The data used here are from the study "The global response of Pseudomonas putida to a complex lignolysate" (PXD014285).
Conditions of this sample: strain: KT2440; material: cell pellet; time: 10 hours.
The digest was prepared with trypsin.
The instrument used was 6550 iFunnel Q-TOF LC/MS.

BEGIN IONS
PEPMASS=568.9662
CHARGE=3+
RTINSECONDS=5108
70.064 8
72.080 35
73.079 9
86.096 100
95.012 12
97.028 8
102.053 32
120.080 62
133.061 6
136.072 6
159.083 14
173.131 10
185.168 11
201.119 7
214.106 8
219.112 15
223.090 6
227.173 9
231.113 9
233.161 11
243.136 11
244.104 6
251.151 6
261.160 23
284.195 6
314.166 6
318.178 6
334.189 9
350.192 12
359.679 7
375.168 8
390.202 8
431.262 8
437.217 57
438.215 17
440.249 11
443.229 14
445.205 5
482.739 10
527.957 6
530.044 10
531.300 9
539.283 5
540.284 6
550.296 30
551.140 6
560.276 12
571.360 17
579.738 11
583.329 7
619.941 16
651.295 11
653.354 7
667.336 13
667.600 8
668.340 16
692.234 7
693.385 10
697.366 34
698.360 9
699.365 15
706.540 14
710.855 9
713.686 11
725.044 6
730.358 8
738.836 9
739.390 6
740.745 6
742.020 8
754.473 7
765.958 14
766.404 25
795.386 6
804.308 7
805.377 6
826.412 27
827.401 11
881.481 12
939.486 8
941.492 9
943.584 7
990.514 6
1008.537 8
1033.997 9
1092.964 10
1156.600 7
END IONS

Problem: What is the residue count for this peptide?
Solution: 15 residues.

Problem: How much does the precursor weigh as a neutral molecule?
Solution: A neutral mass of 1703.877 Da follows from (m/z − 1.00728) × 3.

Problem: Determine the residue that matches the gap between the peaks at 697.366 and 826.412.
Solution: Subtraction gives 129.046, which matches the residue mass of glutamate (E) (129.043).

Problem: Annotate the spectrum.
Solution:
mz,ion
70.064,immonium P
72.080,immonium V
86.096,immonium L/I
120.080,immonium F
219.112,y3^2+
390.202,int(LEF)
437.217,y3
539.283,b6
550.296,y4
667.336,b7
697.366,y5
766.404,b8
826.412,y6
939.486,y7
990.514,b10-H2O
1008.537,b10

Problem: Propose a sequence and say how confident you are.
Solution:
1. APGLAEQVLEFIFDR	99%

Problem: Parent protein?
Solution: Glycine--tRNA ligase beta subunit (glyS, Q88RR9), residues 512 to 526.

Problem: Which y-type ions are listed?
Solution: y3, y4, y5, y6 and y7.